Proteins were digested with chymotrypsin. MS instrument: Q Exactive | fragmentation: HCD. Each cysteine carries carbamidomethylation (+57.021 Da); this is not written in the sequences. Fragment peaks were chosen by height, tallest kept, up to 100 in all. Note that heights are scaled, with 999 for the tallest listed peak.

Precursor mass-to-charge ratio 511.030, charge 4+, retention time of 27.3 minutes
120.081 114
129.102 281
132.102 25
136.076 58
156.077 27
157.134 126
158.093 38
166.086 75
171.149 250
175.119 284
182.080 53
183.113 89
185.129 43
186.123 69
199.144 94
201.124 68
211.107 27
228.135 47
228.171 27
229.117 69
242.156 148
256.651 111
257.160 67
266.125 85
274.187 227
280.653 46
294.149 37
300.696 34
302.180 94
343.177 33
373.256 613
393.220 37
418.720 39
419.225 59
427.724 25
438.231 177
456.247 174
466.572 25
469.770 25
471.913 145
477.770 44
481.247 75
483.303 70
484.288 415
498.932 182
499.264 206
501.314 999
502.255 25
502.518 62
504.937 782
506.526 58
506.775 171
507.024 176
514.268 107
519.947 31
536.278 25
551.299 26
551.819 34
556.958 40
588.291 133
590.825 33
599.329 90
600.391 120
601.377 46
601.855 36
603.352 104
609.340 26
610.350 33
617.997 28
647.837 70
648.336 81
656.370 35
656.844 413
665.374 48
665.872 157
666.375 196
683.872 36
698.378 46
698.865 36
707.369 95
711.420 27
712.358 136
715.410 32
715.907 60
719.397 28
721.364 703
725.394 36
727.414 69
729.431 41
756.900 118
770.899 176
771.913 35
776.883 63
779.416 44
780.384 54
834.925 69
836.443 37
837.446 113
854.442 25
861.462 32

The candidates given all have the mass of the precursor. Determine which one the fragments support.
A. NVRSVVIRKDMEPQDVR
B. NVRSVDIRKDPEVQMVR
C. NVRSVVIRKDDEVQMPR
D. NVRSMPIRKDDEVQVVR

Choice D (NVRSMPIRKDDEVQVVR). Matched b and y ions: 3 for A, 4 for B, 2 for C and 21 for D.

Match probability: 99%
Peak assignments: 158.093 y(1)-NH3; 171.149 internal-VV-CO; 175.119 y(1); 186.123 a(2); 199.144 internal-VV; 201.124 internal-EV-CO; 211.107 internal-EV-H2O; 228.135 internal-VQ; 229.117 internal-EV; 257.160 y(2)-NH3; 274.187 y(2); 300.696 y(5)^2; 343.177 b(6)^2; 373.256 y(3); 438.231 b(11)^3; 456.247 internal-EVQV; 477.770 b(8)^2; 481.247 b(12)^3; 483.303 y(4)-H2O; 484.288 y(4)-NH3; 501.314 y(4); 506.526 precursor-H2O^4; 506.775 precursor-NH3^4; 507.024 precursor-NH3^4 13C; 514.268 b(13)^3; 556.958 b(14)^3; 588.291 b(5); 590.825 b(10)-NH3^2; 599.329 b(10)^2; 600.391 y(5); 647.837 b(11)-H2O^2; 648.336 b(11)-NH3^2; 656.844 b(11)^2; 711.420 y(6)-H2O; 712.358 b(12)-H2O^2; 721.364 b(12)^2; 725.394 internal-PIRKDD; 727.414 y(12)^2; 729.431 y(6); 770.899 b(13)^2; 834.925 b(14)^2; 836.443 y(14)^2